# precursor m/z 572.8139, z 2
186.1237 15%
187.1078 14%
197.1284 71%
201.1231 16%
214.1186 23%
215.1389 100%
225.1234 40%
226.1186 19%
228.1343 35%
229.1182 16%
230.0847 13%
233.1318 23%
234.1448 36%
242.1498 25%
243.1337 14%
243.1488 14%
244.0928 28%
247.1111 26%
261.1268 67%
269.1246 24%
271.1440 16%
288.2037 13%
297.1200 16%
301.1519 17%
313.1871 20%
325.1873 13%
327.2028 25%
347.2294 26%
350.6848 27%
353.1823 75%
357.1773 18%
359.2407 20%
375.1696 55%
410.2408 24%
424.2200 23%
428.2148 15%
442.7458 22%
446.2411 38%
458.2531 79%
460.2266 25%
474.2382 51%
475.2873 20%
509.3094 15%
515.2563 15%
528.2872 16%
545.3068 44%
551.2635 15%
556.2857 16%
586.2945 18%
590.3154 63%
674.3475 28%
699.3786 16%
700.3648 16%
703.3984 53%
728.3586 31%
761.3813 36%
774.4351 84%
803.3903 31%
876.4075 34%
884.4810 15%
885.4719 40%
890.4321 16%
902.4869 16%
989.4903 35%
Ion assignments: 234.1448 -> y2 +SK | 347.2294 -> y3 +L | 475.2873 -> y4 +Q | 590.3154 -> y5 +D | 703.3984 -> y6 +L | 774.4351 -> y7 +A | 902.4869 -> y8 +Q | 243.1337 -> b2 +EL | 884.4810 -> y8-H2O | 885.4719 -> y8-NH3 | 442.7458 -> y8-H2O²⁺ | 225.1234 -> b2-H2O | 353.1823 -> b3-H2O | 424.2200 -> b4-H2O | 215.1389 -> a2 | 313.1871 -> LQA internal | 357.1773 -> LDQ internal | 428.2148 -> QALD internal
Leading candidate: ELQALDQLSK (very strong)
Modifications: none
Molecular formula: C49H85N13O18
Calculated mass: 1143.6136 Da
Precursor mass error: -0.3 ppm
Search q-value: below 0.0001
Protein: Ribonuclease R (rnr, Q8KF23)
Organism: Chlorobaculum tepidum
Observed mass: 1143.613 Da

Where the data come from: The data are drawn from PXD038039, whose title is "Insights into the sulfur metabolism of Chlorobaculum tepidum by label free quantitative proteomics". The sample was sourced from Chlorobaculum tepidum TLS. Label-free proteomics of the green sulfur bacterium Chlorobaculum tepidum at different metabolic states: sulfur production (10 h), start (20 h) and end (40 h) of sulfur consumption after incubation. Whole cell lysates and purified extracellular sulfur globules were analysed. Experimental condition: material: whole cell lysate; time: 40 hours post incubation. Peptides were produced with trypsin as the protease. Fragmentation technique: HCD.